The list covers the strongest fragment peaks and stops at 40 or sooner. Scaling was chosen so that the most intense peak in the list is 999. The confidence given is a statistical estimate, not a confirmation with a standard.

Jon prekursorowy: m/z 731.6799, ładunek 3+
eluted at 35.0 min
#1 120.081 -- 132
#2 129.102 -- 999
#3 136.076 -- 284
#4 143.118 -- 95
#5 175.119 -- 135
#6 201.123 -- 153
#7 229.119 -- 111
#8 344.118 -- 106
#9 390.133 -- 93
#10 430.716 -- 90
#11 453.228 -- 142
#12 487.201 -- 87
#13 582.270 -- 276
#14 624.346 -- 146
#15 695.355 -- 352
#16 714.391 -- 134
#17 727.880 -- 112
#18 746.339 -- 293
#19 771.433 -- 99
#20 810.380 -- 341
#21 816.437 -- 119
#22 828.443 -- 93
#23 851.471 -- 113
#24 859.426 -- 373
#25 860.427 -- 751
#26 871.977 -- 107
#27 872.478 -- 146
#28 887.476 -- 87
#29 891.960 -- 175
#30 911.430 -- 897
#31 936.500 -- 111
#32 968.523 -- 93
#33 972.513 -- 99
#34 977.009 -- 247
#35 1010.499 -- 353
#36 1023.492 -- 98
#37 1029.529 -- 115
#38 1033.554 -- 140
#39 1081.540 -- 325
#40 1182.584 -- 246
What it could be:
1. NNDIVDLGSNQYPSVDWTR 60%
Fragment assignments: y7 = 860.427 | y14-H2O 2+ = 810.380 | y6-NH3 = 746.339 | Imm-Y = 136.076 | y1 = 175.119 | b3 = 344.118 | y8 = 1023.492 | y7 2+ = 430.716

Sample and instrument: The sample was taken from Akkermansia muciniphila ATCC BAA-835. Sample conditions: strain: MucT (ATCC BAA-835); material: cells; medium: basal medium; treatment: vehicle control; time: 12 h. Digest: trypsin. Data were collected with HCD fragmentation on Orbitrap Exploris 480.